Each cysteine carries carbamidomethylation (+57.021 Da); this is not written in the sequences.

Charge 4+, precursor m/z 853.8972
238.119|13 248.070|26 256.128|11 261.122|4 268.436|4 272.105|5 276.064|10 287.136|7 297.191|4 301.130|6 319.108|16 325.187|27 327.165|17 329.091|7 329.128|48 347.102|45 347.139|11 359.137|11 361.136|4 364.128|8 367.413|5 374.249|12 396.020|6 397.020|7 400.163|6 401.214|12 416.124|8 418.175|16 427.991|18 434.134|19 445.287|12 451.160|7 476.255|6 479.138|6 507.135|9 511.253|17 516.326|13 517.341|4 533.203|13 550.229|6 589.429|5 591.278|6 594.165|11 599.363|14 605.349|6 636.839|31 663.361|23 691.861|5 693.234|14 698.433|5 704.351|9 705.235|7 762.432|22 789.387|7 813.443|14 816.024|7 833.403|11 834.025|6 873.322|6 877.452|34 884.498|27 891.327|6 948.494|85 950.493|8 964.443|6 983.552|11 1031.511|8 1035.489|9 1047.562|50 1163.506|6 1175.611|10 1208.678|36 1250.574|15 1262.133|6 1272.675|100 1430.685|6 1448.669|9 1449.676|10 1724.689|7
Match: VSCADCPTPYSKDIEMASQPQVADVM(ox)AAAKR (confidence 0.99)
Precursor mass error: +0.9 ppm
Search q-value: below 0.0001
Protein: Pyruvate dehydrogenase E1 component subunit beta (LtaPh_2518000, A0A640KP99)
Position in protein: 317-347
Species: Leishmania tarentolae
Ions assigned: y12+ at 1272.675, y9+ at 948.494, y10+ at 1047.562, b3-H2O+ at 329.128, CAD internal at 347.102, y12-CH4SO+ at 1208.678, y8+ at 877.452, y12++ at 636.839, y9-CH4SO+ at 884.498, PQV internal at 325.187, SC internal at 248.070, y6+ at 663.361, y7+ at 762.432, SCAD internal at 434.134, PQVAD internal at 511.253, SCA internal at 319.108, b4+ at 418.175, y6-CH4SO+ at 599.363, b6+ at 693.234, b5+ at 533.203, y5+ at 516.326, y4+ at 445.287, y3+ at 374.249, CPT internal at 359.137, b3+ at 347.139, DC internal at 276.064, y11+ at 1175.611, CADC internal at 507.135, ASQ internal at 287.136, b4-H2O+ at 400.163, b8-H2O+ at 873.322, b8+ at 891.327, PYSKD internal at 591.278, y7-CH4SO+ at 698.433, y13-H2O++ at 691.861, PY internal at 261.122

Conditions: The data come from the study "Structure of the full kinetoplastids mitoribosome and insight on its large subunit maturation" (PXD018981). Organisms in this study: Leishmania tarentolae and Trypanosoma cruzi cruzi. Digestion protease: trypsin. Acquisition instrument: Q Exactive.